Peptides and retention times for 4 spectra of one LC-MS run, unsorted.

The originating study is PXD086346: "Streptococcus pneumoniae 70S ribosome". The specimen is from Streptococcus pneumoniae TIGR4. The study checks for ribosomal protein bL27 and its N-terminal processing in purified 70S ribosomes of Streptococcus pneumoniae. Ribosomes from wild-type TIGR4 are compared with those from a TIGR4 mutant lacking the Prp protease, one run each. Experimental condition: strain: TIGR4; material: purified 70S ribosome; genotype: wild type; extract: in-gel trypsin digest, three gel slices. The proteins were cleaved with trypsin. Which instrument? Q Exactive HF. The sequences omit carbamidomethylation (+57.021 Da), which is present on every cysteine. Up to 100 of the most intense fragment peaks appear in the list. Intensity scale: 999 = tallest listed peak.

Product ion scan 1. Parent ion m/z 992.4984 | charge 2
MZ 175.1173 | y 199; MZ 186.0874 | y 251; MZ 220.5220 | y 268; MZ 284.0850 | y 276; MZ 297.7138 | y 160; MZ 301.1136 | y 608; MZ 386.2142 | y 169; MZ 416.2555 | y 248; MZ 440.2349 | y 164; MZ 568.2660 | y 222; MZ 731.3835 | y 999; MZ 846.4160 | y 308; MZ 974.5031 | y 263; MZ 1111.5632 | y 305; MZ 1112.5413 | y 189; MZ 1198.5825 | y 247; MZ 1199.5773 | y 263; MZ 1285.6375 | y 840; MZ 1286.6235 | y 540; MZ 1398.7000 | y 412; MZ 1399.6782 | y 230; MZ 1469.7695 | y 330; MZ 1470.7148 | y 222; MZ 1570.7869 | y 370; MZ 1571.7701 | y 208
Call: GQDLTALSSHKDWEQIR 99%
Interpreted peaks:
731.38: y5
1285.64: y10
301.11: b3
1398.70: y11
1570.79: y13
1469.77: y12
846.42: y6
1111.56: y8
284.09: b3-NH3
1199.58: y9 isotope
974.50: y7
186.09: b2
416.26: y3
1198.58: y9
568.27: b6-H2O
175.12: y1
Retention time: 58.8 min

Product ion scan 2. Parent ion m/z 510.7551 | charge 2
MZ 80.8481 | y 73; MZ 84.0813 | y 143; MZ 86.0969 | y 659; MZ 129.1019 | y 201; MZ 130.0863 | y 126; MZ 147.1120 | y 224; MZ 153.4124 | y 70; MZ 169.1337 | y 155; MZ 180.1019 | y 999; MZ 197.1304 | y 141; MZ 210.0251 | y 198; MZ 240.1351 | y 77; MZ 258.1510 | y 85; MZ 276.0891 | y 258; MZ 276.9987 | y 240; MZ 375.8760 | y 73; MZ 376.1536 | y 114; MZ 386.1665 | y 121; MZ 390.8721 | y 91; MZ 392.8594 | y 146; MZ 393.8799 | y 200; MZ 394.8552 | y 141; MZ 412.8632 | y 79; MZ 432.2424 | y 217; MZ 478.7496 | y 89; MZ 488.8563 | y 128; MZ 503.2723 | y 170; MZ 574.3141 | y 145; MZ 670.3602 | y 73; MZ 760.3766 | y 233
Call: LM(ox)DAAAGVEK 99%
Interpreted peaks:
86.10: Imm-L/I
760.38: y8
147.11: y1
432.24: y4
129.10: y1-H2O
503.27: y5
574.31: y6
84.08: Imm-K-NH3
130.09: y1-NH3
376.15: b3
478.75: prec-CH4SO++
Retention time: 15.2 min

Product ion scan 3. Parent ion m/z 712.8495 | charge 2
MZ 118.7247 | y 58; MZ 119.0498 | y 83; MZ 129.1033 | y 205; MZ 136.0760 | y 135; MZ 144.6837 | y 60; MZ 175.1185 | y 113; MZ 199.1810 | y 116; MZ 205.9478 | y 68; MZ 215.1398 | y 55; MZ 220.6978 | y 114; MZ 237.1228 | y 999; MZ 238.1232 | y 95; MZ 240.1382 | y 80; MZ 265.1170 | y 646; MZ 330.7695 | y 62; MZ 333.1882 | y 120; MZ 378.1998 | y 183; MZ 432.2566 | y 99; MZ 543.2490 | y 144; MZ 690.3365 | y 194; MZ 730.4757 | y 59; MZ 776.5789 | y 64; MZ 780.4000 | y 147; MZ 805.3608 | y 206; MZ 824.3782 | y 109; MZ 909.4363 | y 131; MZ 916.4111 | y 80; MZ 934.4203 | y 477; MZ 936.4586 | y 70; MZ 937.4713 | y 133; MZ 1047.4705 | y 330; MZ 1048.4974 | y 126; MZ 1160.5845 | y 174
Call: TYLIEDEEVGTR 99%
Interpreted peaks:
237.12: a2
265.12: b2
934.42: y8
805.36: y7
690.34: y6
378.20: b3
1160.58: y10
136.08: Imm-Y
333.19: y3
175.12: y1
432.26: y4
916.41: y8-H2O
Retention time: 54.0 min

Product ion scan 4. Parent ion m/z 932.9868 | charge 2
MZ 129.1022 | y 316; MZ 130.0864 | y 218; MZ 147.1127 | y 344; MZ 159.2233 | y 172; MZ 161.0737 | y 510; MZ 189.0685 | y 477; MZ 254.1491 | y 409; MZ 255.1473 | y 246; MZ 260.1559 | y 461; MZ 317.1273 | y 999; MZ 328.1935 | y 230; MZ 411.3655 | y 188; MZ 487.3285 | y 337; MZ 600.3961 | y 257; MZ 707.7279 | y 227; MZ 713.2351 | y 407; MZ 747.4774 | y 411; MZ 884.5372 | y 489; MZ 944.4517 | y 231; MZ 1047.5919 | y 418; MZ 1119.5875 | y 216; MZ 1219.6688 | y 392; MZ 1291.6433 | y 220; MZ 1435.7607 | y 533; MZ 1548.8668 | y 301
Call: GMQLSETAYHFLGGLIK 99%
Interpreted peaks:
317.13: b3
1435.76: y13
161.07: a2
884.54: y8
189.07: b2
1047.59: y9
747.48: y7
1219.67: y11
147.11: y1
487.33: y5
129.10: y1-H2O
1548.87: y14
600.40: y6
130.09: y1-NH3
Retention time: 89.2 min